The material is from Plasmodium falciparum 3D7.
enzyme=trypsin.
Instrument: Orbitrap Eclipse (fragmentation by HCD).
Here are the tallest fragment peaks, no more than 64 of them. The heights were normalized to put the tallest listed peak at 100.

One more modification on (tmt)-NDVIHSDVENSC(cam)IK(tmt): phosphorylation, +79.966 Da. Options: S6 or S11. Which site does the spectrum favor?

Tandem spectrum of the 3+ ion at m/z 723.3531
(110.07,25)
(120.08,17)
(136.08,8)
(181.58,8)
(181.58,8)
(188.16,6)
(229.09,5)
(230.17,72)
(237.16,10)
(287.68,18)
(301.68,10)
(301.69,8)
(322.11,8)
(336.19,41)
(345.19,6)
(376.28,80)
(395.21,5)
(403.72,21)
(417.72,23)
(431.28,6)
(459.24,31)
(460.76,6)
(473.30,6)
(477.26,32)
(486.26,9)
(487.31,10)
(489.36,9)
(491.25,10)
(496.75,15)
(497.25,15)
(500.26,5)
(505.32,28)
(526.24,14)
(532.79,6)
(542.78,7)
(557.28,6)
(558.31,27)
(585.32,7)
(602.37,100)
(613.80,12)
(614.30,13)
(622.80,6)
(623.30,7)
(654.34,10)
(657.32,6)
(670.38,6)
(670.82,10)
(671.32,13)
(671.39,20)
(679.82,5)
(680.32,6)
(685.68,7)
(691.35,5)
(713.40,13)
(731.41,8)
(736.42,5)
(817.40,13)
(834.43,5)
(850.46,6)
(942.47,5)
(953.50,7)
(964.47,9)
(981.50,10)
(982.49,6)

Supporting ion data: y4 at 736.42 and y5 at 850.46. Fit: S6, not S11. The site of modification is S6; the peptide is (tmt)-NDVIHS(ph)DVENSC(cam)IK(tmt).

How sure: firm, 99%
Interpreted peaks: 376.28: y1, 230.17: cleaved tag, 459.24: b2, 558.31: b3, 110.07: imm(H), 671.39: b4, 497.25: b7-H3PO4++ isotope, 496.75: b7-H3PO4++, 489.36: y2, 850.46: y5, 736.42: y4